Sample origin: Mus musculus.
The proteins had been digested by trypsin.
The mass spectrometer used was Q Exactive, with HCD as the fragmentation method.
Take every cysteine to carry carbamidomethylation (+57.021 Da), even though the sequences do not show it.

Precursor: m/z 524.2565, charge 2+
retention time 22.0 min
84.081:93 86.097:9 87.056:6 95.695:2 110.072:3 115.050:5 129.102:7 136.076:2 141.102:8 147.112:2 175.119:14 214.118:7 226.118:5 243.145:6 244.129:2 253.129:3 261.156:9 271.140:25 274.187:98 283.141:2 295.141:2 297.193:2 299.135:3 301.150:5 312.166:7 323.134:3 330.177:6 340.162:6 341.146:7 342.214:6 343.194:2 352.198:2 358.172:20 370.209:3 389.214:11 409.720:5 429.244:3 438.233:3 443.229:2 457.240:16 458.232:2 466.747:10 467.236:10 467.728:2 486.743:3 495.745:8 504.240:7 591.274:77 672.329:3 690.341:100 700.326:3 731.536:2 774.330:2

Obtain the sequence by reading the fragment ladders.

Converting the precursor at m/z 524.2565 (2+) to neutral mass gives 1046.498 Da.

y series | from C-terminus | start H2O + H+ (19.018):
y1 175.119: +156.101 = R
y2 274.187: +99.068 = V
y3 389.214: +115.027 = D
y4 504.240: +115.026 = D
y5 591.274: +87.034 = S
y6 690.341: +99.067 = V
Final y -> MH+: 357.16 = residues not identified by this step

From a start of one proton (1.007), the b ions read from the N-terminal end:
b(n) 358.172: +357.165 = residues not identified by this step
b(n) 457.240: +99.068 = V
b(n) 774.330: +317.090 = residues not identified by this step
MH+ less water exceeds the last b ion by 255.17, corresponding to a gap (could be R + V, in either order)

That gives [gap 357.165]VSDDVR; these steps do not settle the rest.

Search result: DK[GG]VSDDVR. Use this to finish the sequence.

- DK[GG]: calculated 357.165, observed 357.165
Total: 1046.499 Da calculated, 1046.498 Da from the precursor.

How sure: secure, 99%
Assignments: 690.34 [y6] | 274.19 [y2] | 591.27 [y5] | 358.17 [b2] | 457.24 [b3] | 175.12 [y1] | 389.21 [y3] | 466.75 [y7^2] | 341.15 [b2-NH3] | 504.24 [y4] | 342.21 [K[GG]V internal] | 340.16 [b2-H2O] | 330.18 [a2] | 672.33 [y6-H2O] | 429.24 [a3] | 458.23 [y7-NH3^2] | 774.33 [b6]